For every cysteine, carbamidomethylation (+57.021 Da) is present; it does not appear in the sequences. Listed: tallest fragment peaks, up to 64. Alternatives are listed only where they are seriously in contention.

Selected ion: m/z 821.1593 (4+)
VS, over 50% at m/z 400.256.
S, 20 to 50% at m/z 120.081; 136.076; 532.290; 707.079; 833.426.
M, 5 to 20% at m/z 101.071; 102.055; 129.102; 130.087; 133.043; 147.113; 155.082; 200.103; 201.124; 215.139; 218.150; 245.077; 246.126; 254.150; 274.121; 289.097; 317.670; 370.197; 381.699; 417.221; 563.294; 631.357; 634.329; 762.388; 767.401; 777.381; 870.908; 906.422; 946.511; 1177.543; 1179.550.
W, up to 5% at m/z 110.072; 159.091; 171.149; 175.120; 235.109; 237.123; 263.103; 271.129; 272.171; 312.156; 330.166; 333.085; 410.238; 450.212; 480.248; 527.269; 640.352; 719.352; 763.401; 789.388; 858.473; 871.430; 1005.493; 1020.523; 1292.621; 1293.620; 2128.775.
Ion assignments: 400.256: y4 | 120.081: imm(F) | 833.426: b8 | 563.294: b5 | 946.511: b9 | 417.221: b8(2+) | 317.670: b6(2+) | 129.102: y1-H2O | 762.388: b7 | 906.422: y8 | 133.043: imm(C(cam)) | 634.329: b6 | 147.113: y1 | 381.699: b7(2+) | 155.082: internal PG | 246.126: internal IC-CO | 254.150: internal PGV | 245.077: internal ED | 101.071: imm(Q) | 777.381: y7 | 130.087: y1-NH3 | 274.121: internal IC | 200.103: internal AQ | 102.055: imm(E) | 289.097: internal CGA | 215.139: internal TL | 1293.620: y11 isotope | 330.166: internal LDT | 263.103: internal DF | 450.212: b4 | 1292.621: y11 | 333.085: internal DCG | 312.156: internal LDT-H2O | 235.109: internal DF-CO | 410.238: internal PQLA | 110.072: imm(H)
Sequence: HSPQLAQAIVDCGALDTLVICLEDFDPGVK (0.90)
Elemental formula: C143H229N37O47S2
Calculated monoisotopic mass: 3280.6108 Da
Intensity explained: 67%
Bonds covered: 11 of 29
Organism: Homo sapiens
Stretches of unproven order: H1-Q4, V10-V19, I20-L22, D24-D26, P27-V29

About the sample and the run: The sample was obtained from Homo sapiens. Sample details: material: ejaculated spermatozoa. Digestion protease: trypsin. The method of fragmentation was HCD.